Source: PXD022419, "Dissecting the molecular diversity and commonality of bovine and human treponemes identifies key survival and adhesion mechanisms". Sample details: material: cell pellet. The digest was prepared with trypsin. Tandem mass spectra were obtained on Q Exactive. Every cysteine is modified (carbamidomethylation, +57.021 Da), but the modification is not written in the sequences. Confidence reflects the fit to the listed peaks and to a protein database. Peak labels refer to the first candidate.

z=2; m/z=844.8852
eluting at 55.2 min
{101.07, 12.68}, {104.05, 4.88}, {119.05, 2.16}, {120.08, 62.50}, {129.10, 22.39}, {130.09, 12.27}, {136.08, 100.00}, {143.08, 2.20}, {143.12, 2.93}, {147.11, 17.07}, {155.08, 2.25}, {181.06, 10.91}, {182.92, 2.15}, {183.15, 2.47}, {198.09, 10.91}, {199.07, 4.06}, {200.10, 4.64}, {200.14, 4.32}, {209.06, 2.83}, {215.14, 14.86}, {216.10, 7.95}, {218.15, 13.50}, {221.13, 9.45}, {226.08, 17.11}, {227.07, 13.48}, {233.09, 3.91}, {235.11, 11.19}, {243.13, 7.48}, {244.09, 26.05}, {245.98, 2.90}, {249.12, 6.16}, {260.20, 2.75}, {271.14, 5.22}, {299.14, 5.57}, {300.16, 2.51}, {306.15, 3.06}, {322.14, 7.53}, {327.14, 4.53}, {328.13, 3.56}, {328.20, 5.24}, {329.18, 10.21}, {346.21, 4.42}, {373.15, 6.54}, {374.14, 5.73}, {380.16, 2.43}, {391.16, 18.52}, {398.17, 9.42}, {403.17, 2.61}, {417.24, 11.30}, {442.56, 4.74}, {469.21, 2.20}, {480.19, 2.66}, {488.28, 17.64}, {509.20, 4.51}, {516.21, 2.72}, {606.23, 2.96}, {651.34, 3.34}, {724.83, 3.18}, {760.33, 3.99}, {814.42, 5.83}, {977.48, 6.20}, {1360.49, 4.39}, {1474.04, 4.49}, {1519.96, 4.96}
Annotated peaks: 147.11 y1; 218.15 y2; 346.21 y3; 417.24 y4; 488.28 y5; 651.34 y6; 814.42 y7; 977.48 y8; 244.09 b2; 391.16 b3; 129.10 y1-H2O; 130.09 y1-NH3; 200.14 y2-H2O; 328.20 y3-H2O; 329.18 y3-NH3; 226.08 b2-H2O; 227.07 b2-NH3; 373.15 b3-H2O; 374.14 b3-NH3; 101.07 a1; 216.10 a2; 143.08 int. AA; 200.10 int. AQ; 235.11 int. AY; 271.14 int. AAQ; 299.14 int. YY-CO; 306.15 int. YAA; 322.14 int. YSA; 327.14 int. YY; 398.17 int. FYS; 469.21 int. FYSA; 120.08 immonium F; 136.08 immonium Y
Call: QDFYSAYYYAAQAK (99%)
Modified residues: none | Theoretical neutral mass: 1687.7518 Da | From protein: Uncharacterized protein (FUT82_15895, A0A0B7H2Z3) | Position in protein: 217-230 | Order taken from the database: Q1-D2, Y4-A6